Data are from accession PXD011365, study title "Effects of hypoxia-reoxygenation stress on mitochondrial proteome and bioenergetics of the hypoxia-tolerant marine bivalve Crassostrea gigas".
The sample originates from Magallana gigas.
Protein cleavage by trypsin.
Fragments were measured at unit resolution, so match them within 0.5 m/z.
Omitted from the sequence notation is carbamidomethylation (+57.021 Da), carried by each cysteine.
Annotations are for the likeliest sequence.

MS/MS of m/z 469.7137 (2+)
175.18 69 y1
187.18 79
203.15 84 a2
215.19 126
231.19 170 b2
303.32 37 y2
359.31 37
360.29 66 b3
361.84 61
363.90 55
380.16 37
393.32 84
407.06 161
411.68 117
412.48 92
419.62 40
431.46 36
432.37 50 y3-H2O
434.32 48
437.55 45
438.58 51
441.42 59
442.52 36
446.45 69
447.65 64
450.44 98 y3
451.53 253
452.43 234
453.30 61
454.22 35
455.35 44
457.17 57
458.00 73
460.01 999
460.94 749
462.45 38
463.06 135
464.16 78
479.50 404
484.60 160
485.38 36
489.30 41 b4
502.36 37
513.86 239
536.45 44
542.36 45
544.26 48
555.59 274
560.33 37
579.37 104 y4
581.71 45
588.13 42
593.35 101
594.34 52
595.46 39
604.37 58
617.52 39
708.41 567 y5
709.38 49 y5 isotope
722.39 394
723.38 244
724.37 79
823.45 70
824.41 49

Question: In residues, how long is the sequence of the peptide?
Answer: Its length is 7 residues.

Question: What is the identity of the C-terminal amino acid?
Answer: R (arginine).

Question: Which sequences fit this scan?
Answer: TEEEFQR
ID confidence: 98%

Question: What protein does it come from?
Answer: Jumonji-C domain-containing protein (CGI_10007198, K1P8C8), residues 1183 to 1189 (other genes whose proteins hold it: 3).

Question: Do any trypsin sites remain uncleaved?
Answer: Missed sites: 0.

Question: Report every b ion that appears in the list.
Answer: b2, b3 and b4.

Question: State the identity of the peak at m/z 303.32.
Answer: The peak at m/z 303.32 comes from y2, that is, the last 2 residues (QR), charge 1+.